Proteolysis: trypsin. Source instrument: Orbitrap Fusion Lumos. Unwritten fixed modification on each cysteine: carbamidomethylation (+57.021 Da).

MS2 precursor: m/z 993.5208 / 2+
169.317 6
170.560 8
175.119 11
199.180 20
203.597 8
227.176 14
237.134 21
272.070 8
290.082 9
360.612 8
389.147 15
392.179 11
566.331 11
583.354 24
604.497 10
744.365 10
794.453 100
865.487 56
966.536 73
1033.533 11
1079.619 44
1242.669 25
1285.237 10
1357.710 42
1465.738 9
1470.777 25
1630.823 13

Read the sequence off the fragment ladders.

Converting the precursor at m/z 993.5208 (2+) to neutral mass gives 1985.027 Da.

y series read C-terminus first; origin at water plus a proton (19.018):
y1 175.119: +156.101 = R
y? 583.354: +408.235 = an open gap
y? 794.453: +211.099 = a gap that fits N + P (order open)
y? 865.487: +71.034 = A
y? 966.536: +101.049 = T
y? 1079.619: +113.083 = L/I
y? 1242.669: +163.050 = Y
y? 1357.710: +115.041 = D
y? 1470.777: +113.067 = L/I
y? 1630.823: +160.046 = C(+57.02)
Last y -> MH+ (whole peptide): 355.21 = an open gap

b ladder, read from the N-terminal end, beginning with a proton (1.007):
b2 227.176: +226.169 = possibly L/I + L/I
b? 744.365: +517.189 = an open gap

Given the precursor mass, the b ion at 227.176 and the y ion at 1630.823 break bonds that are 129.04 apart: E

Combined: [226.169 Da]ECLDYLTA[211.099 Da][408.235 Da]R. These steps give only the mass of each gap. Each L may be isoleucine.

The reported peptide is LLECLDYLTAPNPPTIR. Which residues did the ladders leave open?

LL accounts for the 226.169 gap (calc. 226.168).
PN accounts for the 211.099 gap (calc. 211.096).
PPTI accounts for the 408.235 gap (calc. 408.237).
Total: 1985.029 Da calculated, 1985.027 Da from the precursor.

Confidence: 99%
Peak annotations: 794.453 -> y7; 966.536 -> y9; 865.487 -> y8; 1079.619 -> y10; 1357.710 -> y12; 1470.777 -> y13; 1242.669 -> y11; 583.354 -> y5; 199.180 -> a2; 389.147 -> internal CLD; 227.176 -> b2; 1630.823 -> y14; 392.179 -> internal LDY; 566.331 -> y5-NH3; 175.119 -> y1; 744.365 -> b6; 290.082 -> internal EC; 272.070 -> internal EC-H2O